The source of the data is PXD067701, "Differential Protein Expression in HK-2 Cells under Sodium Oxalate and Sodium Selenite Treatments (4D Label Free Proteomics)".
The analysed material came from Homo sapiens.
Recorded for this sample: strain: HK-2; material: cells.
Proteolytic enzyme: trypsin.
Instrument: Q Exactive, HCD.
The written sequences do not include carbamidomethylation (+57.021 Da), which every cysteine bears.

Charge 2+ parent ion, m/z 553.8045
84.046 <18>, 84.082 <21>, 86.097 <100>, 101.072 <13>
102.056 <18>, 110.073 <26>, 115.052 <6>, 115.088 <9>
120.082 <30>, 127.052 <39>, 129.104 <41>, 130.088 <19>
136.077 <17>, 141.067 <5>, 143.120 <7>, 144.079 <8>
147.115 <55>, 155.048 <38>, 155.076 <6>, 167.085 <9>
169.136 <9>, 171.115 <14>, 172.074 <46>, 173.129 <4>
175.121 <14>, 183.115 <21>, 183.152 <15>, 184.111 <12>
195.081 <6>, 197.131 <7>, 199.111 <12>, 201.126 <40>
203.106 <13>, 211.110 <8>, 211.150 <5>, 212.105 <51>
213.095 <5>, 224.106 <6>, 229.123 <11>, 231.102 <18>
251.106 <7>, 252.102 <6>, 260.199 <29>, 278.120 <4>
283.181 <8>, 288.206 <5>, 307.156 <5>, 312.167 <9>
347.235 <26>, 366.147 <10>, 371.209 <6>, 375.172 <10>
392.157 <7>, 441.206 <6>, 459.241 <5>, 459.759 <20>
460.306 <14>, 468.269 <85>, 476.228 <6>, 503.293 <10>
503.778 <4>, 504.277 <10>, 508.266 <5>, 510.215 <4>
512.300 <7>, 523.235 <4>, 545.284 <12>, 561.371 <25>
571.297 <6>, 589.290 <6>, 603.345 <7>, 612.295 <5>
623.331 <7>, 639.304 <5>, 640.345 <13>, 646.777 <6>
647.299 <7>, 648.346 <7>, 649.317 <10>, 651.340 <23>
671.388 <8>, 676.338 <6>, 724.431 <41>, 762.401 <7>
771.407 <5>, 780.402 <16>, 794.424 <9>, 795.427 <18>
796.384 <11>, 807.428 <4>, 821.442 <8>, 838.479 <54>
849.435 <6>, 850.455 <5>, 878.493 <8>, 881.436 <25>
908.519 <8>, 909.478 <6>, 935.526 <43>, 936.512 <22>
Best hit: GNPNYTLSLK
Probability correct: 99%
PTMs: none
Share of listed intensity explained: 54%
Bonds covered: 7 of 9
Source protein: AP-2 complex subunit beta (AP2B1, P63010)
Position in protein: 908-917
Observed mass: 1105.594 Da
Peptide ends: one end was not made by the enzyme
Assigned peaks: 84.08 -> Imm-K-NH3, 86.10 -> Imm-L/I, 129.10 -> y1-H2O, 130.09 -> y1-NH3, 136.08 -> Imm-Y, 144.08 -> a2, 147.12 -> y1, 155.05 -> b2-NH3, 172.07 -> b2, 173.13 -> int(LS-CO), 183.12 -> int(LS-H2O), 184.11 -> int(NP-CO), 201.13 -> int(LS), 212.11 -> int(NP), 252.10 -> b3-NH3, 260.20 -> y2, 347.24 -> y3, 366.15 -> b4-NH3, 375.17 -> int(PNY), 459.76 -> y8-NH3++, 468.27 -> y8++, 545.28 -> parent-NH3++, 561.37 -> y5, 676.34 -> int(PNYTLS), 724.43 -> y6, 821.44 -> y7-NH3, 838.48 -> y7, 935.53 -> y8